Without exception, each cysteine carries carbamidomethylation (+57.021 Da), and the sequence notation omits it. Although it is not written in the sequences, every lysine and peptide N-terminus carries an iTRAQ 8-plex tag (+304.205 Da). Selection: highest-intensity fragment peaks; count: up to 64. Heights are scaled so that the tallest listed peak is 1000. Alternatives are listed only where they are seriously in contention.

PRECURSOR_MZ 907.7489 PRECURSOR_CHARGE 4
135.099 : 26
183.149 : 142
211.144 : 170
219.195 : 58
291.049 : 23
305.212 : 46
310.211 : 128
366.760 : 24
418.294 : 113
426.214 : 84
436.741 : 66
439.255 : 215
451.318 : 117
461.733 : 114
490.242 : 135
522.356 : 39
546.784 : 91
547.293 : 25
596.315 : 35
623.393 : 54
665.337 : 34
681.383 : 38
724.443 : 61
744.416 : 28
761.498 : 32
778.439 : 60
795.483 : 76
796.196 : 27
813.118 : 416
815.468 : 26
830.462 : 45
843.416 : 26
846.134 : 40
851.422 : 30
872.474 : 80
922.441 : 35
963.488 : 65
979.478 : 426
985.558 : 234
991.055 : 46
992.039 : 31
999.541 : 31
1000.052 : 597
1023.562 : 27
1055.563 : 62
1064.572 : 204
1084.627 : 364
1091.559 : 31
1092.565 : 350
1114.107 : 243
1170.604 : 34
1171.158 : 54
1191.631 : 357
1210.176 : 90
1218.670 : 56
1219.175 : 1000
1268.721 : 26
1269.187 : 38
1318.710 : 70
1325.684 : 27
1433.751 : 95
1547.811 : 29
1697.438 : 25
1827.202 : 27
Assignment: ICQESGLVPIVEPEILIDGTHDLATTAK (0.99)
Elemental formula: C146[13C]14H267N39[15N]2O51S; Calculated monoisotopic mass: 3626.9691 Da; Share of listed intensity explained: 71%; Bonds covered: 15 of 27; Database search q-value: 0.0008; Source protein: Fructose-bisphosphate aldolase (PTTT1_LOCUS32961, A0A8J9TRB0); Position in protein: 121-148; Organism: Phaeodactylum tricornutum; Neutral mass: 3626.966 Da; Residues the ladder does not order: C2-G6, P9-I10, P13-I15, G19-L23
Assigned peaks:
ion	m/z
int(PI-CO)	183.15
int(PI)	211.14
cleaved tag	305.21
int(LVP)	310.21
b1	418.29
int(PIVE)	439.26
y1	451.32
y2	522.36
y3	623.39
int(PEILID)	681.38
y4	724.44
y5	795.48
y20+++	813.12
y13++	830.46
y21+++	846.13
b6	979.48
y16-H2O++	991.06
y16++	1000.05
y17-H2O++	1055.56
y17++	1064.57
b7	1092.57
y18++	1114.11
b8	1191.63
y20-H2O++	1210.18
y20++	1219.18
y21++	1268.72
y10	1318.71
y11	1433.75

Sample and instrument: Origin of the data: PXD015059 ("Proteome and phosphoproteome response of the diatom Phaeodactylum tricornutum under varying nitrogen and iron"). The sample analysed here came from Phaeodactylum tricornutum. Conditions of this sample: material: cells. Cleavage enzyme: trypsin. Data were collected on LTQ Orbitrap Velos.